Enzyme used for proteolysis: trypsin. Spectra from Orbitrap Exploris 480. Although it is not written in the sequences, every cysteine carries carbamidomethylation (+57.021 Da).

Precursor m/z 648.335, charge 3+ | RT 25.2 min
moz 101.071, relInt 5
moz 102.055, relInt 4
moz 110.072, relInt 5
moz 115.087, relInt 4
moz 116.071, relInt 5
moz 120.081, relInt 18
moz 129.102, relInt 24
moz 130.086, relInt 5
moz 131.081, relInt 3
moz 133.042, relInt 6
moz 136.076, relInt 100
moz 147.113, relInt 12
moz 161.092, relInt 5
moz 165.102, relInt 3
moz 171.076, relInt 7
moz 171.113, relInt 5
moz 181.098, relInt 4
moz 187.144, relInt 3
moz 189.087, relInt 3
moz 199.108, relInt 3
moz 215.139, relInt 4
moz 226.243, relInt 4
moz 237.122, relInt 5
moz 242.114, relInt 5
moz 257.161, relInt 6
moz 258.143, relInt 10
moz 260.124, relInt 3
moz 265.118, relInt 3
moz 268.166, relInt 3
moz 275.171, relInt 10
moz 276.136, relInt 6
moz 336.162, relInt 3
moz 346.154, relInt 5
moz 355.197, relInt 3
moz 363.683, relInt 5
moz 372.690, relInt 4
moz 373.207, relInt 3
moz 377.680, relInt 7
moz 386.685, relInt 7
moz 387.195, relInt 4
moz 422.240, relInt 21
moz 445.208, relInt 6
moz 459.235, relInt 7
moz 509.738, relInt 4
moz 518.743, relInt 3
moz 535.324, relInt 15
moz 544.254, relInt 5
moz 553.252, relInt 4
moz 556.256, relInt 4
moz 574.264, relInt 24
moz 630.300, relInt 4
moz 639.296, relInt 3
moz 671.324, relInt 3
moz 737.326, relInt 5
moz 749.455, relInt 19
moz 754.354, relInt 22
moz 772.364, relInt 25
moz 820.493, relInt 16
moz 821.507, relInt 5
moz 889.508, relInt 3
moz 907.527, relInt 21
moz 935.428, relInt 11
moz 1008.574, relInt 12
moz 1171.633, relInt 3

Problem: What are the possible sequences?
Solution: CGKLDPTYTSATLLFQK
Estimated probability: 99%

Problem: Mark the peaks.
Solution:
136.076  Y immonium
772.364  b7
129.102  y1-H2O
574.264  b5
754.354  b7-H2O
422.240  y3
907.527  y8
749.455  y6
120.081  F immonium
820.493  y7
535.324  y4
147.113  y1
1008.574  y9
935.428  b8
275.171  y2
258.143  y2-NH3
377.680  b7-H2O++
386.685  b7++
459.235  b4
171.076  int. TS-H2O
257.161  y2-H2O
276.136  int. FQ
133.042  a1
101.071  Q immonium
237.122  int. TY-CO
130.086  y1-NH3
242.114  int. TSA-H2O
171.113  int. PT-CO
346.154  b3
161.092  int. TS-CO
556.256  b5-H2O
181.098  int. PT-H2O
553.252  b10-H2O++
509.738  b9-H2O++
215.139  int. TL
199.108  int. PT
639.296  b12-H2O++
336.162  b6++
189.087  int. TS
268.166  y4++
671.324  b6
518.743  b9++
260.124  int. TSA
889.508  y8-H2O
265.118  int. TY
187.144  int. TL-CO
373.207  int. SATL
1171.633  y10

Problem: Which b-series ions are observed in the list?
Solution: b3, b4, b5, b6, b7, b8 and b9.

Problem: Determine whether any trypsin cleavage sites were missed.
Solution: Cleavage did not occur after K3; the total is 1.